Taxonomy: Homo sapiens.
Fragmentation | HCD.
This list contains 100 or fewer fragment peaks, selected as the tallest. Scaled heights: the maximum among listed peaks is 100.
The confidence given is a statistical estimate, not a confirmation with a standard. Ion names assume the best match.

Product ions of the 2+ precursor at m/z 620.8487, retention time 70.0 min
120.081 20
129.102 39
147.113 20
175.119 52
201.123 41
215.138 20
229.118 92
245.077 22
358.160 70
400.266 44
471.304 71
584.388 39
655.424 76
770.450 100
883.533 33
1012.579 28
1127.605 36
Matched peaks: 175.119 y1, 400.266 y3, 471.304 y4, 584.388 y5, 655.424 y6, 770.450 y7, 883.533 y8, 1012.579 y9, 1127.605 y10, 229.118 b2, 358.160 b3, 201.123 a2, 245.077 int(DE)
Suggested sequence: IDELDAIAPKR
How sure: very high
Other contenders: -
Monoisotopic mass: 1239.6823 Da; Precursor error: +0.4 ppm; Explained intensity: 88%; From protein: Transitional endoplasmic reticulum ATPase (VCP, P55072); Organism: Homo sapiens; Order not shown by the fragments: P9-K10